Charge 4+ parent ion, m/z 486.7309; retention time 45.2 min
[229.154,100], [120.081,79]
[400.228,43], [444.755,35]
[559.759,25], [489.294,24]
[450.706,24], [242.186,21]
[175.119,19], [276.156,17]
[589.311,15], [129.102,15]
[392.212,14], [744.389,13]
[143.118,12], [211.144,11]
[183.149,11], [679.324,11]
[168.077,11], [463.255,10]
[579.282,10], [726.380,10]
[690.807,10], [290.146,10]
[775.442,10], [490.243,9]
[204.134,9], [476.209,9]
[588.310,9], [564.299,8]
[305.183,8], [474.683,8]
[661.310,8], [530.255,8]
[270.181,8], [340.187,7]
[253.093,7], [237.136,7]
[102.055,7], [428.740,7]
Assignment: HRH[+57.0215]PDEAAFFDTASTGK
Estimated confidence: 0.20
Other possibilities: H[+57.0215]RHPDEAAFFDTASTGK, probability 0.15; [+57.0215]-HRHPDEAAFFDTASTGK, probability 0.15; HRHPDE[+57.0215]AAFFDTASTGK, probability 0.05
Measured neutral mass: 1942.894 Da
Marked peaks for the first candidate:
* 120.081 = imm. F
* 559.759 = b9++
* 450.706 = b7++
* 276.156 = b2-H2O
* 129.102 = y1-H2O
* 392.212 = y4
* 679.324 = y7
* 463.255 = y5
* 690.807 = b11++
* 204.134 = y2
* 564.299 = y6
* 305.183 = y3
* 661.310 = y7-H2O
* 102.055 = imm. E

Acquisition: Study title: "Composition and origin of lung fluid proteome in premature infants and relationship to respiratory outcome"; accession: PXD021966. The sample material stems from Homo sapiens. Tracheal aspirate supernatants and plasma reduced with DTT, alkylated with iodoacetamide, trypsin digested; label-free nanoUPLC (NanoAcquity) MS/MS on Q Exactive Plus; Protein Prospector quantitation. Conditions of this sample: material: blood plasma; clinical group: intubated premature infant with lung injury. Enzyme: trypsin. Tandem mass spectra were obtained by HCD.